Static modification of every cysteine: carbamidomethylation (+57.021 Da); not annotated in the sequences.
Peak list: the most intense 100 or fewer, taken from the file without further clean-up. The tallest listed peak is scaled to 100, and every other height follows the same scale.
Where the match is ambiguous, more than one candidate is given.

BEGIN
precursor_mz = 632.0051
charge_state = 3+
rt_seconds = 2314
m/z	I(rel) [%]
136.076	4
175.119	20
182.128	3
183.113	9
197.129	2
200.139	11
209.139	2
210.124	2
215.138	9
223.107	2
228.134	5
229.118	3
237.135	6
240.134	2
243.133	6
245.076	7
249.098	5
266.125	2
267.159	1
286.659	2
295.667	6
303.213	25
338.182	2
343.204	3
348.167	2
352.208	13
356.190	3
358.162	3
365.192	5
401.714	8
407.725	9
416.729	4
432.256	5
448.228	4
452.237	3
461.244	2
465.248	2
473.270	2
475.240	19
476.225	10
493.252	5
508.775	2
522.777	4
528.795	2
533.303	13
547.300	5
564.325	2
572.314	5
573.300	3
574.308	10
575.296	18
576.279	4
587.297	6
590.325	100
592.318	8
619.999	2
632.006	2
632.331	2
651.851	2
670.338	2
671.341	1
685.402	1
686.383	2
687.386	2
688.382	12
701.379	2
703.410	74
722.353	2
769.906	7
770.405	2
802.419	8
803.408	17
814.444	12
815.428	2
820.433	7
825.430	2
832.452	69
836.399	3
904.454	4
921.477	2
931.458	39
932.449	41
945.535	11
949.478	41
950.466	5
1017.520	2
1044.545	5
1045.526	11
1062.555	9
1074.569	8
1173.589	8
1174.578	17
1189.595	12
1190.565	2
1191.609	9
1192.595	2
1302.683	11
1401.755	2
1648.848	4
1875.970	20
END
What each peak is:
| m/z | ion |
|---|---|
| 175.119 | y1 +R |
| 303.213 | y2 +K |
| 432.256 | y3 +E |
| 533.303 | y4 +T |
| 267.159 | y4++ |
| 590.325 | y5 +G |
| 295.667 | y5++ |
| 703.410 | y6 +L |
| 352.208 | y6++ |
| 832.452 | y7 +E |
| 416.729 | y7++ |
| 945.535 | y8 +I |
| 473.270 | y8++ |
| 1074.569 | y9 +E |
| 1189.595 | y10 +D |
| 1302.683 | y11 +I |
| 651.851 | y11++ |
| 1401.755 | y12 +V |
| 701.379 | y12++ |
| 769.906 | y13++ +H |
| 228.134 | b2 +QV |
| 356.190 | b3 +Q |
| 493.252 | b4 +H |
| 592.318 | b5 +V |
| 820.433 | b7 +ID |
| 949.478 | b8 +E |
| 475.240 | b8++ |
| 1062.555 | b9 +I |
| 1191.609 | b10 +E |
| 572.314 | y5-H2O |
| 573.300 | y5-NH3 |
| 286.659 | y5-H2O++ |
| 685.402 | y6-H2O |
| 686.383 | y6-NH3 |
| 343.204 | y6-H2O++ |
| 814.444 | y7-H2O |
| 815.428 | y7-NH3 |
| 407.725 | y7-H2O++ |
| 528.795 | y9-H2O++ |
| 1648.848 | y14-H2O |
| 825.430 | y14-NH3++ |
| 210.124 | b2-H2O |
| 338.182 | b3-H2O |
| 476.225 | b4-NH3 |
| 574.308 | b5-H2O |
| 575.296 | b5-NH3 |
| 688.382 | b6-NH3 |
| 802.419 | b7-H2O |
| 803.408 | b7-NH3 |
| 401.714 | b7-H2O++ |
| 931.458 | b8-H2O |
| 932.449 | b8-NH3 |
| 1044.545 | b9-H2O |
| 1045.526 | b9-NH3 |
| 522.777 | b9-H2O++ |
| 1173.589 | b10-H2O |
| 1174.578 | b10-NH3 |
| 587.297 | b10-H2O++ |
| 200.139 | a2 |
| 564.325 | a5 |
| 921.477 | a8 |
| 632.006 | prec+++ |
| 209.139 | int HV-CO |
| 215.138 | int EI-CO |
| 229.118 | int ID |
| 237.135 | int HV |
| 243.133 | int EI |
| 245.076 | int DE |
| 266.125 | int QH |
| 358.162 | int IDE |
| 365.192 | int VQH |
| 465.248 | int HVID |
| 687.386 | y6-NH3 13C |
| 770.405 | y13++ 13C |
Best match: QVQHVIDEIELGTEKR (prob. 99%)
PTMs: none | Elemental formula: C81H136N24O28 | Error: -1.1 ppm | Matched intensity: 90% | Bond coverage: 14 of 15 | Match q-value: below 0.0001 | Neutral mass: 1892.993 Da

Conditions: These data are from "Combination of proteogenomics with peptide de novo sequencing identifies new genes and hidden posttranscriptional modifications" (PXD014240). The sample derives from Sordaria macrospora. Recorded for this sample: strain: R19027 (wild type); genotype: wild type; genome: PRJNA391581; material: mycelium; time: 7 days; medium: BMM liquid medium; method: trypsin digestion, pH 8. The enzyme used for digestion was trypsin.